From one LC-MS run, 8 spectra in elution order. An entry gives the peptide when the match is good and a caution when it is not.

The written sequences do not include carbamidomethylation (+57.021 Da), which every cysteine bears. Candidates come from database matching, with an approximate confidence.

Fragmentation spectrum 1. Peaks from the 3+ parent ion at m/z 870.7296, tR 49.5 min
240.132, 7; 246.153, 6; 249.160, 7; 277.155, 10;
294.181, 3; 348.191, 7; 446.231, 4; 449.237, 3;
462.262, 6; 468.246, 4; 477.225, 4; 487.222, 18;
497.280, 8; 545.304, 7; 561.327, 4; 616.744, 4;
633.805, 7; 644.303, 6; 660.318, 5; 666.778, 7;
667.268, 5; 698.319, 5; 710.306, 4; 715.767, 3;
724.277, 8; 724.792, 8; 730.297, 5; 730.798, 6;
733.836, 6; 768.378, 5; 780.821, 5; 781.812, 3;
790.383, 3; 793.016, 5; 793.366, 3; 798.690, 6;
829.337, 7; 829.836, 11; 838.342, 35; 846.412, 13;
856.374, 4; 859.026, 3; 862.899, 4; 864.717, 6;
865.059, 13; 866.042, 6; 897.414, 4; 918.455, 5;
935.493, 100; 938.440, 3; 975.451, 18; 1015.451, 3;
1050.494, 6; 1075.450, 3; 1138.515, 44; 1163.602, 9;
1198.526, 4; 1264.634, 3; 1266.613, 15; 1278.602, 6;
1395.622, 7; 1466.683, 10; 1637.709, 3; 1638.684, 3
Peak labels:
462.26 y4
561.33 y5
935.49 y8
468.25 y8(2+)
1050.49 y9
1163.60 y10
1015.45 y18(2+)
710.31 b6
724.28 b13(2+)
780.82 b14(2+)
838.34 b15(2+)
918.46 y8-17
1075.45 y19-17(2+)
715.77 b13-17(2+)
829.34 b15-18(2+)
829.84 b15-17(2+)
864.72 p-18(3+)
865.06 p-17(3+)
Best hit: TDLNHENLKGGDDLDPNYVLSSR with a calcium ion in place of two protons (+37.947 Da) (unlocalised)
Match confidence: 40%

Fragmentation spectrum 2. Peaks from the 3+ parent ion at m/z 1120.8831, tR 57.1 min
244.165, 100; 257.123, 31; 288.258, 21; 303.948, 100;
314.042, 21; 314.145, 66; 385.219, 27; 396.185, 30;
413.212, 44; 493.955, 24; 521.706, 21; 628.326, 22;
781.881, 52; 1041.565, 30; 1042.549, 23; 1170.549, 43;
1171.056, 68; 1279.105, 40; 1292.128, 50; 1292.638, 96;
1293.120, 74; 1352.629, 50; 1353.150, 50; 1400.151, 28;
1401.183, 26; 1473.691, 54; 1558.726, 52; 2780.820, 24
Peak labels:
244.17 y2
1292.13 y24(2+)
1400.15 y26(2+)
1473.69 y27(2+)
257.12 b3
314.15 b4
413.21 b5
396.19 b5-17
385.22 a5
1292.64 y24(2+) 13C
Best hit: NAAGVFSEPSESTGAITARDEVEPPRISMDPK at M+2
Match confidence: 60%

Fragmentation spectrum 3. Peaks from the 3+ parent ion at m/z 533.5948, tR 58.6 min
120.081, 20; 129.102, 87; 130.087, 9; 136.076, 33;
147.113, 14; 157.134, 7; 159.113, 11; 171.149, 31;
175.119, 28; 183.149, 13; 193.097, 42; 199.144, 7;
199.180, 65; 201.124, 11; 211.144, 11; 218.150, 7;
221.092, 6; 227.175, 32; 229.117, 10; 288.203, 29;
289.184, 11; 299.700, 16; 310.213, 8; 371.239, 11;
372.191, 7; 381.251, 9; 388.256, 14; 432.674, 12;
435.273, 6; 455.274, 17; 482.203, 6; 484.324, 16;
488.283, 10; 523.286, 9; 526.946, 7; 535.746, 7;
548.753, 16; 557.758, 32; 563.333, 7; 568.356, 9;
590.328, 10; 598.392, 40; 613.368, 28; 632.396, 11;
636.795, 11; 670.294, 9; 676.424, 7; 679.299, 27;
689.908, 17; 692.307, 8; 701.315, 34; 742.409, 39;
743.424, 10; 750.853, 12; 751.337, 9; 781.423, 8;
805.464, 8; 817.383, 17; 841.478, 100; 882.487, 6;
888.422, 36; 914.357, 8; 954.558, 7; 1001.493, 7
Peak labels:
147.11 y1
523.29 y5
888.42 y8
557.76 y10(2+)
679.30 y13(2+)
432.67 b8(2+)
482.20 b9(2+)
129.10 y1-18
130.09 y1-17
548.75 y10-18(2+)
670.29 y13-18(2+)
120.08 imm F
Best hit: LKGADPEDVITGAFK with a calcium ion in place of two protons (+37.947 Da) (unlocalised)
Match confidence: 90%

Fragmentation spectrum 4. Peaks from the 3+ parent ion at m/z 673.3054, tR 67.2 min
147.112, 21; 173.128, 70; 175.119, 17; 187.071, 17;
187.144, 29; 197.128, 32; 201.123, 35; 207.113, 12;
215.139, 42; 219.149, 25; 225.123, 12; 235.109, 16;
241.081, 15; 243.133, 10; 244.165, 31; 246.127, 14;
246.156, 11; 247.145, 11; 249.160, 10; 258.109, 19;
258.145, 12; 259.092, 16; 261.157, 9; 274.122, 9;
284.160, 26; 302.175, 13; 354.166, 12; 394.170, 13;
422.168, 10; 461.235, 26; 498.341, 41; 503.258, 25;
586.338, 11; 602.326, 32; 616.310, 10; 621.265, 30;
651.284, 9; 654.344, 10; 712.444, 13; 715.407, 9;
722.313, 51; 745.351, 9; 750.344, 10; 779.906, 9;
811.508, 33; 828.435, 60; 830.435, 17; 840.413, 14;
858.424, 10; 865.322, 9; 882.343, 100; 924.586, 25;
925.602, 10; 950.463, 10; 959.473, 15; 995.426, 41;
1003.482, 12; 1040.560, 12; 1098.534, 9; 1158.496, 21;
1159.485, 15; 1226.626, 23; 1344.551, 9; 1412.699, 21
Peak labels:
147.11 y1
461.24 y4
621.27 y5
722.31 y6
882.34 y7
995.43 y8
1158.50 y9
1344.55 y11
201.12 b2
858.42 b9
258.15 y2-18
865.32 y7-17
284.16 b3-18
654.34 b7-18
840.41 b9-18
173.13 a2
258.11 int(ADA)
Best hit: SLTIADAGEYLCTCGQEK at M+2
Match confidence: 99%
Theoretical neutral mass: 2014.8976 Da
Bonds covered: 9 of 17
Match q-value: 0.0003
Source protein: Obscurin (Obscn, A2AAJ9)
Residues the ladder does not order: S1-L2, T3-A7, G8-E9, G15-E17

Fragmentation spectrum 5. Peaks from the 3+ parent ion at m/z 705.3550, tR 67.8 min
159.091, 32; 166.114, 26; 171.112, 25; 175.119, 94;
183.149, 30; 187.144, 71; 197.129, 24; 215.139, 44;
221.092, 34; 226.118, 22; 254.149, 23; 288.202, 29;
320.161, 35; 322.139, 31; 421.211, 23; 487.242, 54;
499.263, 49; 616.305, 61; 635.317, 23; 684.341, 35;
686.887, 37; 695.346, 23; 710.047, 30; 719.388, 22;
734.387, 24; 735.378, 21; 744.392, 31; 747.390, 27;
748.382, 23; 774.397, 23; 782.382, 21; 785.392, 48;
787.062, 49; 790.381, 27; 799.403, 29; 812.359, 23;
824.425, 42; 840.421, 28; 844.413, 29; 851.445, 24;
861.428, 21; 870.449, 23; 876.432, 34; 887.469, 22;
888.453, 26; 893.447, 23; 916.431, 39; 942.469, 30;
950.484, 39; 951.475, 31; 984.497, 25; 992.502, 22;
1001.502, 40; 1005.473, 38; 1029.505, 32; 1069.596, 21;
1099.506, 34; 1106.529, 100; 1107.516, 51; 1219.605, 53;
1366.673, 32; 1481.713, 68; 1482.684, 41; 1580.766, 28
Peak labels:
175.12 y1
747.39 y5
876.43 y6
1005.47 y7
1106.53 y8
1219.61 y9
1366.67 y10
1580.77 y12
840.42 y13(2+)
215.14 b2
748.38 b7
1481.71 b13
487.24 y3-18
782.38 y12-17(2+)
197.13 b2-18
254.15 b3-18
187.14 a2
320.16 int(GYV)
322.14 int(TGY)
421.21 int(TGYV)
159.09 imm W
Best hit: ITGYVVDFLTEENKW(ox)QR
Match confidence: 70%

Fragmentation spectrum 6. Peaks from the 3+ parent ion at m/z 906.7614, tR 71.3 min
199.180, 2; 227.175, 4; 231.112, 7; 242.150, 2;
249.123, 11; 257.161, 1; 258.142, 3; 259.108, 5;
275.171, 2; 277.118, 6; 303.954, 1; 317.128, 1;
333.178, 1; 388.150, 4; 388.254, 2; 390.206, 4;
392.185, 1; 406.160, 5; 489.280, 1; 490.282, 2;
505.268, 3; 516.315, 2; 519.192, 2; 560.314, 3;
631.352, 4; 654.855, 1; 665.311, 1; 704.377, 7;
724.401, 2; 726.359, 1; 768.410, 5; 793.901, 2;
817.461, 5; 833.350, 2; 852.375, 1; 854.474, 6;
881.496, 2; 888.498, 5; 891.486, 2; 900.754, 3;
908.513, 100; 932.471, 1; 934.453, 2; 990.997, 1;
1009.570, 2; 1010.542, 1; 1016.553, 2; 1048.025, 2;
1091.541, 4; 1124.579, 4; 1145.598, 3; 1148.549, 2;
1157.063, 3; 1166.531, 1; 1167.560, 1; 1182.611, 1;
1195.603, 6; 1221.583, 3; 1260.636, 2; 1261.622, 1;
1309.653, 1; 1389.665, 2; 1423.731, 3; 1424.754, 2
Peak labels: no ion series assigned
Best hit: no peptide assigned

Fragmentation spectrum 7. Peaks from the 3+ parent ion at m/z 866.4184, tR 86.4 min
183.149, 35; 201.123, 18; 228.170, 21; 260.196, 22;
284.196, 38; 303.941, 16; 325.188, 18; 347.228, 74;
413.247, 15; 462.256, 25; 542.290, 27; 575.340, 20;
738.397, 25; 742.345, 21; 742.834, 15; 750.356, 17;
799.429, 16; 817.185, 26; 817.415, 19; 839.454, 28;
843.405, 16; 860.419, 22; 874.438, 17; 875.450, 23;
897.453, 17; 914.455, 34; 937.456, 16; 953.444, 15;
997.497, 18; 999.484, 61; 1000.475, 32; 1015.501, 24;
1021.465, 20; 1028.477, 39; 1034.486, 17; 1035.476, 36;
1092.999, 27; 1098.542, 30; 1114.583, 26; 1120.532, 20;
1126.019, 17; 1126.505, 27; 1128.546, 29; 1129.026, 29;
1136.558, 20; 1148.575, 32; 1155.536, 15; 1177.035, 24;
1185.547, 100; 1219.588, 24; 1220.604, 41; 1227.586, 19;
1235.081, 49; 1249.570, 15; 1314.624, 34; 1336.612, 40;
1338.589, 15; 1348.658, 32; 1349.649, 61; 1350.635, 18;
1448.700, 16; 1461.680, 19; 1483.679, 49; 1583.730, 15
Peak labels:
260.20 y2
347.23 y3
462.26 y4
575.34 y5
738.40 y6
839.45 y7
999.48 y8
1098.54 y9
1249.57 y10
1336.61 y11
1483.68 y12
742.35 y12(2+)
1028.48 y18(2+)
1093.00 y19(2+)
1185.55 y21(2+)
1235.08 y22(2+)
228.17 b2
413.25 b4
542.29 b5
799.43 b8
914.46 b9
1015.50 b10
1114.58 b11
1348.66 b13
750.36 b14(2+)
1126.02 b20(2+)
1177.04 y21-17(2+)
325.19 b3-17
997.50 b10-18
860.42 p-18(3+)
201.12 int(TV)
Best hit: KVNAEGTVDTVFSEVCTYLDSLK + a sodium ion in place of a proton (+21.982 Da) (site open)
Match confidence: 90%
Source protein: Adenylate kinase isoenzyme 1 (Ak1, Q9R0Y5)

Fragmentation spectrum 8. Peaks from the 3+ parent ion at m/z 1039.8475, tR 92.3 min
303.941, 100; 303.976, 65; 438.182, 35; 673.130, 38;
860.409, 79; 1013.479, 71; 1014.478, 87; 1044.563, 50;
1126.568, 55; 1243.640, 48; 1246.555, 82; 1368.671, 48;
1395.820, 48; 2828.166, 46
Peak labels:
438.18 y3
1013.48 y8
1126.57 y9
1368.67 y11
1044.56 b9
1014.48 y8 13C
Best hit: TTVSLEWARPVFDGGMEIIGYIIEMCK at M+2
Match confidence: 60%

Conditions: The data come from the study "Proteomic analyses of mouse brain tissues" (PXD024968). The sample under study is from Mus musculus. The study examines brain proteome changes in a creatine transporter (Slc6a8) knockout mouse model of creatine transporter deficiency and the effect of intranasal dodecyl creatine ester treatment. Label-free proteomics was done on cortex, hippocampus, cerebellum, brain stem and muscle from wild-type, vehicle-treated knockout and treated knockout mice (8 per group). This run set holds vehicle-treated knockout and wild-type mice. Tissue proteins run briefly into an SDS-PAGE gel, single band excised, trypsin digested; label-free shotgun LC-MS/MS on a Q Exactive HF; Mascot search against mouse SwissProt. The sample was digested using trypsin. Spectra from Q Exactive HF, fragmentation method HCD.